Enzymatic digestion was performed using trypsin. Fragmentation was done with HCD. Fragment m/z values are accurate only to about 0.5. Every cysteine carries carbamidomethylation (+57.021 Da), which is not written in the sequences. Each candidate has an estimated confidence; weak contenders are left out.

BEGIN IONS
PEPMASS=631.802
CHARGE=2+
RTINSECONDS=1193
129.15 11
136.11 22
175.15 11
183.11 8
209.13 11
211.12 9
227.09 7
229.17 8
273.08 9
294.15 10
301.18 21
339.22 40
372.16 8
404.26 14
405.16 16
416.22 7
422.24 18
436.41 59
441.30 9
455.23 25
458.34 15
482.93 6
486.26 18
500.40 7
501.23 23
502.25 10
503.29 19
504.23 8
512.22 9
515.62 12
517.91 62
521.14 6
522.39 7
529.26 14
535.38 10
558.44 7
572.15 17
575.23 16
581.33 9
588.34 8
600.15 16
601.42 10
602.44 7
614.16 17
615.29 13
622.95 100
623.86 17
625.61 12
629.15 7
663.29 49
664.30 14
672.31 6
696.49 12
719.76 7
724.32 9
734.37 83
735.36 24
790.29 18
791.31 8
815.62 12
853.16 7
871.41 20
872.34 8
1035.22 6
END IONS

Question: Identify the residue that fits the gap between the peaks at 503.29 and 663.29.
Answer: A difference of 160.00 is observed; it matches cysteine (C) with carbamidomethylation, residue mass 160.03.

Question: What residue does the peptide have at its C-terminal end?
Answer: It is threonine (T).

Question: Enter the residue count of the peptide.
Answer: It contains 11 residues.

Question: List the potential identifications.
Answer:
#1 LDYHACGGRLT (99%)

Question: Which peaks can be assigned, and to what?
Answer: 622.95 [precursor-H2O 2+], 734.37 [y7], 517.91 [y9 2+], 436.41 [y8 2+], 663.29 [y6], 735.36 [y7 M+1], 501.23 [a4], 136.11 [Imm-Y], 871.41 [y8], 503.29 [y5], 486.26 [y5-NH3], 600.15 [b5], 575.23 [y10 2+], 664.30 [y6 M+1], 529.26 [b4], 211.12 [b2-H2O], 229.17 [b2], 504.23 [y5 M+1], 872.34 [y8 M+1]

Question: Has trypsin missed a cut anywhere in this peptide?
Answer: 1, located after R9.

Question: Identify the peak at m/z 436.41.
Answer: Ion y8 2+ is the peak at m/z 436.41: the last 8 residues (HACGGRLT), charge 2+.

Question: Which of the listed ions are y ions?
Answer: y5, y6, y7, y8, y9 and y10.

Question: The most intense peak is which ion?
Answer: The ion at m/z 622.95 is precursor-H2O 2+, corresponding to the whole peptide after loss of water.